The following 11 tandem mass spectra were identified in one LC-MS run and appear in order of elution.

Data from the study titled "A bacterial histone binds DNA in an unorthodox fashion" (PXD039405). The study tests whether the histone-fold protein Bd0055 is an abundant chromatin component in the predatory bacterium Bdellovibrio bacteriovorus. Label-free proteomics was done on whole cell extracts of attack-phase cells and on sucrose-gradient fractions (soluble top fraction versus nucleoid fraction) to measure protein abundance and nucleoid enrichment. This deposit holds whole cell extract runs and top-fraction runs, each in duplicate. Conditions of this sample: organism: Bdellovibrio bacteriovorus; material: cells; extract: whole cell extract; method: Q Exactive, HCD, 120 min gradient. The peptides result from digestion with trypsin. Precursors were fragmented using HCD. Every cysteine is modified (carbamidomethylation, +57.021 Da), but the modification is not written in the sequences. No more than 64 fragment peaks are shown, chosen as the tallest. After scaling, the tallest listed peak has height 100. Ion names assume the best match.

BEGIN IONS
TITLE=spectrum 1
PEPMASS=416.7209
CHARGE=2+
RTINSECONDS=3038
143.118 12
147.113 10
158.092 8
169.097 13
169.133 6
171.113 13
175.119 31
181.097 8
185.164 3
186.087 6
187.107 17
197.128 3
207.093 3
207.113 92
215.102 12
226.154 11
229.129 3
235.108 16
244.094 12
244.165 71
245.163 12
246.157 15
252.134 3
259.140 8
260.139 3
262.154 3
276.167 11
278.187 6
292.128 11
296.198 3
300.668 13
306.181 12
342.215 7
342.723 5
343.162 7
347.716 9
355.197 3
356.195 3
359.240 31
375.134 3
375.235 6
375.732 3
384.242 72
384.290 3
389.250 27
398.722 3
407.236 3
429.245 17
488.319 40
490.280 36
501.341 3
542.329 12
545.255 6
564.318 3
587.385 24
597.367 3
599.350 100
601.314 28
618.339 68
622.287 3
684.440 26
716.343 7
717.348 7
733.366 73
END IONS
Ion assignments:
  175.119 y1 +R
  246.157 y2 +A
  359.240 y3 +L
  490.280 y4 +M
  618.339 y5 +Q
  733.366 y6 +D
  215.102 b2 +VD
  343.162 b3 +Q
  158.092 y1-NH3
  229.129 y2-NH3
  342.215 y3-NH3
  601.314 y5-NH3
  716.343 y6-NH3
  187.107 a2
  375.134 internal DQM
Proposed sequence: VDQMLAR
Assignment confidence: 99%
Calculated monoisotopic mass: 831.4273 Da
Protein match: Glutamate--cysteine ligase (B9G79_00885, A0A1Z3N419)
Likely co-fragmented peptide: AYGLGQPK [z=2] - y1 147.113, b2 235.108, y2 244.165, b3 292.128, y4 429.245, y5 542.329, y6 599.350

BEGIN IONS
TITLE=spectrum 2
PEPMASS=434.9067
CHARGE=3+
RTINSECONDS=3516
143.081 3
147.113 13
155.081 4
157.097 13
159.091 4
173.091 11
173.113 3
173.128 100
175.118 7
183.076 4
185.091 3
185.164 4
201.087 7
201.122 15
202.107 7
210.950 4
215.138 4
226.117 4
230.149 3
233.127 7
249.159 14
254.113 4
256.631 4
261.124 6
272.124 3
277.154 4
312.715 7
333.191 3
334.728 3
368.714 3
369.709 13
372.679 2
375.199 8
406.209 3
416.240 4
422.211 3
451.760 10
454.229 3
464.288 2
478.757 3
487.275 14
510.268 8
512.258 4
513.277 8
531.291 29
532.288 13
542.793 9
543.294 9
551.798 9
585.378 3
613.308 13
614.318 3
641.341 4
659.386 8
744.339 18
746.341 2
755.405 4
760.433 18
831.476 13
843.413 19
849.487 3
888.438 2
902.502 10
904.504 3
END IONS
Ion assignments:
  147.113 y1 +K
  333.191 y2 +W
  531.291 y4 +PT
  659.386 y5 +K
  760.433 y6 +T
  831.476 y7 +A
  416.240 y7++
  902.502 y8 +A
  451.760 y8++
  487.275 y9++ +A
  551.798 y10++ +E
  201.122 b2 +SL
  513.277 y4-H2O
  478.757 y9-NH3++
  542.793 y10-H2O++
  454.229 b5-H2O
  173.128 a2
  143.081 internal AA
  155.081 internal AT-H2O
  173.091 internal AT
  183.076 internal EA-H2O
  201.087 internal EA
  230.149 internal TK
  254.113 internal EAA-H2O
  272.124 internal EAA
  159.091 imm. W
  543.294 y10-H2O++ isotope
Proposed sequence: SLEAAATKPTWK
Assignment confidence: 99%
Calculated monoisotopic mass: 1301.6980 Da
Protein match: 2-nitropropane dioxygenase (B9G79_08345, A0A1Z3N7X3)

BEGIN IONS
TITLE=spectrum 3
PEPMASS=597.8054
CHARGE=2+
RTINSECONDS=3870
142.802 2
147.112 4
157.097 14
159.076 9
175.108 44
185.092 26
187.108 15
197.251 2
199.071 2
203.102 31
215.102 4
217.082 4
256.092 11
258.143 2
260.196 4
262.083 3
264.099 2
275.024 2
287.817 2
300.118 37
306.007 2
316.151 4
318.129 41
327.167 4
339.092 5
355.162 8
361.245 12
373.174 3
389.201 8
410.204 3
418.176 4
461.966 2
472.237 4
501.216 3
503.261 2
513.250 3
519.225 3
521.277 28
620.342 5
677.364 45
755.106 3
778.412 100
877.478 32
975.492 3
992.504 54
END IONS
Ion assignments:
  147.112 y1 +K
  260.196 y2 +L
  361.245 y3 +T
  521.277 y4 +C
  620.342 y5 +V
  677.364 y6 +G
  778.412 y7 +T
  877.478 y8 +V
  992.504 y9 +D
  203.102 b2 +TT
  318.129 b3 +D
  503.261 y4-H2O
  185.092 b2-H2O
  300.118 b3-H2O
  175.108 a2
  157.097 internal GV
  159.076 internal TG
  187.108 internal DV-CO
  199.071 internal TD-H2O
  215.102 internal DV
  217.082 internal TD
  258.143 internal VTG
  262.083 internal CT
  316.151 internal TDV
  373.174 internal DVTG
  418.176 internal TGVC
Proposed sequence: TTDVTGVCTLK
Assignment confidence: 99%
Calculated monoisotopic mass: 1193.5962 Da
Protein match: Elongation factor Tu (tuf, Q6MJ00)

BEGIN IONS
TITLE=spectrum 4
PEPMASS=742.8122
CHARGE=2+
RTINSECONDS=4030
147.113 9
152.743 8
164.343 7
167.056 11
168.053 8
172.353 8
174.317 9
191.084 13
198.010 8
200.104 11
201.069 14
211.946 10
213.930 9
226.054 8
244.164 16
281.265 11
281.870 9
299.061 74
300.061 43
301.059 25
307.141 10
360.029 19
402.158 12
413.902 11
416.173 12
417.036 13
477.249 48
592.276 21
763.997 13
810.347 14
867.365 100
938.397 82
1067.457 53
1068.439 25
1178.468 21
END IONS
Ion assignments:
  147.113 y1 +K
  477.249 y4 +GCL
  592.276 y5 +D
  810.347 y7 +SM
  867.365 y8 +G
  1067.457 y10 +EA
  201.069 b2-H2O
  191.084 a2
  200.104 internal AQ
Proposed sequence: MSAQEAGSMDGCLK
Assignment confidence: 99%
Calculated monoisotopic mass: 1483.6105 Da
Protein match: 3-deoxy-manno-octulosonate cytidylyltransferase (kdsB, Q6MPP1)

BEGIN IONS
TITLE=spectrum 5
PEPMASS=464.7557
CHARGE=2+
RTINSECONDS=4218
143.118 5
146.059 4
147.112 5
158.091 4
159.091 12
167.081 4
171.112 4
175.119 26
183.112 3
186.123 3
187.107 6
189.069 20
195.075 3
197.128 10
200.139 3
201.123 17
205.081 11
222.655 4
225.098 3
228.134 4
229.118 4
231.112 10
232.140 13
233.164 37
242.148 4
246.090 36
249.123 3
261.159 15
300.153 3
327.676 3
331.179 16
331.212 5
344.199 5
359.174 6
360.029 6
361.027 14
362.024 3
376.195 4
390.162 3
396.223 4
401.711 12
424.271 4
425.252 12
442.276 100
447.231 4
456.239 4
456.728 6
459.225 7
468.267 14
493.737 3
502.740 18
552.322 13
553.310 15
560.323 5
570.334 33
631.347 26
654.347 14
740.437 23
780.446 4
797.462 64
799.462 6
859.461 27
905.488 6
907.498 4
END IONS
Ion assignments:
  175.119 y1 +R
  232.140 y2 +G
  442.276 y4 +PL
  570.334 y5 +Q
  740.437 y7 +GL
  797.462 y8 +G
  189.069 b2 +MG
  246.090 b3 +G
  359.174 b4 +L
  158.091 y1-NH3
  425.252 y4-NH3
  553.310 y5-NH3
  331.179 a4
  456.239 prec-NH3++
  143.118 internal GL-CO
  171.112 internal GL
  228.134 internal GGL
  242.148 internal LQ
  396.223 internal GLQP
Proposed sequence: MGGLQPLGR
Assignment confidence: 99%
Calculated monoisotopic mass: 927.4960 Da
Protein match: Oxidoreductase (B9G79_09240, A0A1Z3N8F1)

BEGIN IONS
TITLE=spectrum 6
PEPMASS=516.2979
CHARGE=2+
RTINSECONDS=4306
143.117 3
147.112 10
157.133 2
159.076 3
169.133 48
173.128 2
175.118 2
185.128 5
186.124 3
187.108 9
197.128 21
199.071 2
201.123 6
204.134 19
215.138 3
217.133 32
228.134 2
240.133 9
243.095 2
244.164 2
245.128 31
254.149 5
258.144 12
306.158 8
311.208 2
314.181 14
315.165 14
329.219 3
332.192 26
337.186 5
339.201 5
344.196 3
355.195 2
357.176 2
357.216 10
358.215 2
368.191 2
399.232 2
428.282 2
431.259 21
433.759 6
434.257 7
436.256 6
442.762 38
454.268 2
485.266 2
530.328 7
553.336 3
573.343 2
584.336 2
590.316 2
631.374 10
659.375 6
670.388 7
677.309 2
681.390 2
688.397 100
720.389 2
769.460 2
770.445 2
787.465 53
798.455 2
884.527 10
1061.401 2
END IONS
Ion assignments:
  147.112 y1 +K
  204.134 y2 +G
  332.192 y3 +Q
  431.259 y4 +V
  530.328 y5 +V
  631.374 y6 +T
  688.397 y7 +G
  787.465 y8 +V
  442.762 y9++ +P
  245.128 b2 +FP
  344.196 b3 +V
  186.124 y2-H2O
  187.108 y2-NH3
  314.181 y3-H2O
  315.165 y3-NH3
  670.388 y7-H2O
  769.460 y8-H2O
  770.445 y8-NH3
  433.759 y9-H2O++
  217.133 a2
  159.076 internal GT
  169.133 internal PV-CO
  173.128 internal TV-CO
  197.128 internal PV
  201.123 internal TV
  228.134 internal VQ
  240.133 internal VGT-H2O
  254.149 internal PVG
  258.144 internal VGT
  355.195 internal PVGT
  454.268 internal PVGTV
  553.336 internal PVGTVV
Proposed sequence: FPVGTVVQGK
Assignment confidence: 99%
Calculated monoisotopic mass: 1030.5811 Da
Protein match: 30S ribosomal protein S1 (B9G79_12765, A0A1Z3NA98)

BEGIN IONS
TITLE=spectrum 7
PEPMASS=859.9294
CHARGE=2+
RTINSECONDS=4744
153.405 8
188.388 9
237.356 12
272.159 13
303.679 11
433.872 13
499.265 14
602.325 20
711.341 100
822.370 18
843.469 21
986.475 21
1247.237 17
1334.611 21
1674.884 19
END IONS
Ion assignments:
  499.265 y4
  711.341 y6 +PD
  986.475 y8 +FQ
  1334.611 y11 +GYQ
  272.159 b3 +LAS
  822.370 y7-NH3
Proposed sequence: LASLGYQFQPDSQHK
Assignment confidence: 90%
Calculated monoisotopic mass: 1717.8424 Da
Protein match: Fe(3+) dicitrate transport protein FecA (fecA, P13036)

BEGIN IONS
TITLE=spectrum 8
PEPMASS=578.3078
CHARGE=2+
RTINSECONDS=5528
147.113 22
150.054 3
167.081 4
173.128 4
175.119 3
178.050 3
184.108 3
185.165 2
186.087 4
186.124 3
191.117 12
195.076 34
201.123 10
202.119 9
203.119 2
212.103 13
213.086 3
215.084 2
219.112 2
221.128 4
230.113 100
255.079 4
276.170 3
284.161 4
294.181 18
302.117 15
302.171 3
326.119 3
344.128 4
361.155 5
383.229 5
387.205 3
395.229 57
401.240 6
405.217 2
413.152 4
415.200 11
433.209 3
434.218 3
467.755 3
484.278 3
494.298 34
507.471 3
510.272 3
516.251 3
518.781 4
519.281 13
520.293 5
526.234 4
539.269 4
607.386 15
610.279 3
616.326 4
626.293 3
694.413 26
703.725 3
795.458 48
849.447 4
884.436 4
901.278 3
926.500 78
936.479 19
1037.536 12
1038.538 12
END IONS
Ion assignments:
  147.113 y1 +K
  294.181 y2 +F
  395.229 y3 +T
  494.298 y4 +V
  607.386 y5 +I
  694.413 y6 +S
  795.458 y7 +T
  926.500 y8 +M
  230.113 b2 +TQ
  361.155 b3 +M
  276.170 y2-H2O
  1037.536 y9-NH3
  518.781 y9-H2O++
  212.103 b2-H2O
  213.086 b2-NH3
  344.128 b3-NH3
  202.119 a2
  173.128 internal SI-CO
  201.123 internal SI
  284.161 internal TSI-H2O
  302.171 internal TSI
  401.240 internal TSIV
  433.209 internal MTSI
  1038.538 y9-NH3 isotope
Proposed sequence: TQMTSIVTFK
Assignment confidence: 99%
Calculated monoisotopic mass: 1154.6005 Da
Protein match: FecR protein domain-containing protein (B9G79_06095, A0A1Z3N6U7)

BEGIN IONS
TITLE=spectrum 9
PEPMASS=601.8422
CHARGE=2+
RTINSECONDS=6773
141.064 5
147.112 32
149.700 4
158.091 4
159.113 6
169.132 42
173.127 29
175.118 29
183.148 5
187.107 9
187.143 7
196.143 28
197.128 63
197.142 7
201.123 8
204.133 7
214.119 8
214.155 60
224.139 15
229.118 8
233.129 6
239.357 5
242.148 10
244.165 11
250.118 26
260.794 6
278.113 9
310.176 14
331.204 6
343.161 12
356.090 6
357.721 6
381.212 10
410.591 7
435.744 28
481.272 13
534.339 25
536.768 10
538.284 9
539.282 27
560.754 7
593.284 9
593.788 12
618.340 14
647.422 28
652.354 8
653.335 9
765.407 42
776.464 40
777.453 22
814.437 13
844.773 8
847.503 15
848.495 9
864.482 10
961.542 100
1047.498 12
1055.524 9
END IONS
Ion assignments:
  147.112 y1 +K
  310.176 y2 +Y
  538.284 y4 +DL
  765.407 y6 +LN
  864.482 y7 +V
  961.542 y8 +P
  481.272 y8++
  242.148 b2 +QL
  224.139 b2-H2O
  214.155 a2
  343.161 internal LND
  539.282 internal PVLND
Proposed sequence: QLPVLNDLYK
Assignment confidence: 99%
Calculated monoisotopic mass: 1201.6707 Da
Protein match: Penicillin-binding protein 2 (B9G79_06960, A0A1Z3N782)

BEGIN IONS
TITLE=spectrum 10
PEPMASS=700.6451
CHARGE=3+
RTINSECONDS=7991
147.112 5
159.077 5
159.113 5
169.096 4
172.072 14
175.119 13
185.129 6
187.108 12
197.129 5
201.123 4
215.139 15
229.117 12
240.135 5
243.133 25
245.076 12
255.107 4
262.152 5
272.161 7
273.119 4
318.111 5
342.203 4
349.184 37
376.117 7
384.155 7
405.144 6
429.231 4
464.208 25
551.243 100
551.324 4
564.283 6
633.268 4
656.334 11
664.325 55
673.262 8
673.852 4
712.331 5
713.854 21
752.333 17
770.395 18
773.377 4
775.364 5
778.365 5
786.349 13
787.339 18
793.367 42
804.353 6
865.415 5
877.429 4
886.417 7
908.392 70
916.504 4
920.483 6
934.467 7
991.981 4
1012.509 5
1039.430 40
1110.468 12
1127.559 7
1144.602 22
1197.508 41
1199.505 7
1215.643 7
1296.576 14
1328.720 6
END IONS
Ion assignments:
  175.119 y1 +R
  262.152 y2 +S
  349.184 y3 +S
  464.208 y4 +D
  551.243 y5 +S
  664.325 y6 +I
  793.367 y7 +E
  908.392 y8 +D
  1039.430 y9 +M
  1110.468 y10 +A
  1197.508 y11 +S
  1296.576 y12 +V
  172.072 b2 +GN
  273.119 b3 +T
  804.353 b8
  775.364 y7-H2O
  255.107 b3-H2O
  384.155 b4-H2O
  673.262 b7-H2O
  786.349 b8-H2O
  787.339 b8-NH3
  159.077 internal SA
  159.113 internal VS-CO
  169.096 internal VS-H2O
  185.129 internal AL
  187.108 internal VS
  201.123 internal IS
  215.139 internal EI-CO
  243.133 internal EI
  245.076 internal DE
  272.161 internal SAL
  318.111 internal AMD
  376.117 internal MDE
  405.144 internal SAMD
Proposed sequence: GNTEMSALVSAMDEISDSSR
Assignment confidence: 99%
Calculated monoisotopic mass: 2098.9147 Da
Protein match: MCP methyl chemotaxis protein (mcp, Q6MKA4)

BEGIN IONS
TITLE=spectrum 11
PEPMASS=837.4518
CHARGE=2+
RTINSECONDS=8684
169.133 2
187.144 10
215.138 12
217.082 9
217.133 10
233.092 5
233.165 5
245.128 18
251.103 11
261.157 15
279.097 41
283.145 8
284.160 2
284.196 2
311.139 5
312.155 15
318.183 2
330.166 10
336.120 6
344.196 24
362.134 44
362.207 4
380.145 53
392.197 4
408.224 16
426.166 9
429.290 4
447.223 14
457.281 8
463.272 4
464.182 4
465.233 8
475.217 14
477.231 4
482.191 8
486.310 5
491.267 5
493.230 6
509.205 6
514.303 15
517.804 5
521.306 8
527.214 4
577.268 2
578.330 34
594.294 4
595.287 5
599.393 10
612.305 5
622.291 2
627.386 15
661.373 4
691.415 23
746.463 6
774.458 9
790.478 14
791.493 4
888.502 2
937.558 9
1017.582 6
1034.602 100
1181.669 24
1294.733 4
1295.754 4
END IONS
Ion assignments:
  261.157 y2 +NK
  408.224 y3 +F
  521.306 y4 +L
  578.330 y5 +G
  691.415 y6 +I
  790.478 y7 +V
  937.558 y8 +F
  1034.602 y9 +P
  517.804 y9++
  1181.669 y10 +F
  279.097 b2 +YD
  380.145 b3 +T
  493.230 b4 +L
  1017.582 y9-NH3
  362.134 b3-H2O
  475.217 b4-H2O
  622.291 b5-H2O
  251.103 a2
  465.233 a4
  187.144 internal TL-CO
  215.138 internal TL
  217.082 internal DT
  217.133 internal FP-CO
  245.128 internal FP
  284.196 internal IGL
  312.155 internal DTL-H2O
  318.183 internal GLF
  330.166 internal DTL
  344.196 internal PFV
  362.207 internal TLF
  392.197 internal FPF
  457.281 internal PFVI
  477.231 internal DTLF
  491.267 internal FPFV
  514.303 internal PFVIG
  627.386 internal PFVIGL
Proposed sequence: YDTLFPFVIGLFNK
Assignment confidence: 99%
Calculated monoisotopic mass: 1672.8865 Da